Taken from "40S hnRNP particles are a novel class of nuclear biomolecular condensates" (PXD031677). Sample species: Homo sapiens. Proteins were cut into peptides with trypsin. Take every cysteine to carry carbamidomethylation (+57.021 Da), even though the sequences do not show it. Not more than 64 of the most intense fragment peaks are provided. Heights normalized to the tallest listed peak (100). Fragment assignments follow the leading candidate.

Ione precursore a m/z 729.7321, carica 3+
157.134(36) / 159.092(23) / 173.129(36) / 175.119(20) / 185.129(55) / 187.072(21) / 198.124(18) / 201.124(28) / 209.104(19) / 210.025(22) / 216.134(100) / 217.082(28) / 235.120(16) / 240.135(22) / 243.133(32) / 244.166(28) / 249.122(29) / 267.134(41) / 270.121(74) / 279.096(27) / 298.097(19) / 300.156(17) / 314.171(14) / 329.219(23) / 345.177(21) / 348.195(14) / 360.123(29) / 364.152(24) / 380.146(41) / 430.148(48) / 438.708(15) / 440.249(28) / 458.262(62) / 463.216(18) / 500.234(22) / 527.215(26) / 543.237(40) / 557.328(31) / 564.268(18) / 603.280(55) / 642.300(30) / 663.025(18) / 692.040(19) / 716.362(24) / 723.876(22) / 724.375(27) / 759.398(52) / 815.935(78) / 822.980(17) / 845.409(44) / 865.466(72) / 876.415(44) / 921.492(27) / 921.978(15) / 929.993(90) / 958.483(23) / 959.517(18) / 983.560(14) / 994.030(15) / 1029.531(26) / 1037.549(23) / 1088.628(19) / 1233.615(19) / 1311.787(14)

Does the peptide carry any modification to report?
No modification to report.

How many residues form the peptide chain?
19 residues in total.

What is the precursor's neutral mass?
2186.174 Da [(m/z − 1.00728) × 3].

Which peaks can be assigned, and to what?
| m/z | ion |
|---|---|
| 157.134 | internal LA-28 |
| 173.129 | a2 |
| 185.129 | internal LA |
| 198.124 | internal SK-18 |
| 201.124 | b2 |
| 216.134 | internal SK |
| 235.120 | internal PH |
| 270.121 | y2 |
| 298.097 | internal CH |
| 329.219 | b3 |
| 345.177 | internal SKE |
| 430.148 | y3 |
| 438.708 | y7(2+) |
| 440.249 | b4-18 |
| 458.262 | b4 |
| 543.237 | y4 |
| 557.328 | b5 |
| 642.300 | y5 |
| 663.025 | y17(3+) |
| 692.040 | y18(3+) |
| 723.876 | y12(2+) |
| 724.375 | y12(2+) iso1 |
| 759.398 | y13(2+) |
| 815.935 | y14(2+) |
| 822.980 | b15(2+) |
| 865.466 | y15(2+) |
| 876.415 | y7 |
| 921.492 | y16-17(2+) |
| 929.993 | y16(2+) |
| 994.030 | y17(2+) |
| 1037.549 | y18(2+) |
| 1233.615 | y10 |
| 1311.787 | b12 |

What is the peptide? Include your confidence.
ISKEVLAGRPLFPHVLCHN
Estimated confidence: very high, 99%
Lower-ranked matches: none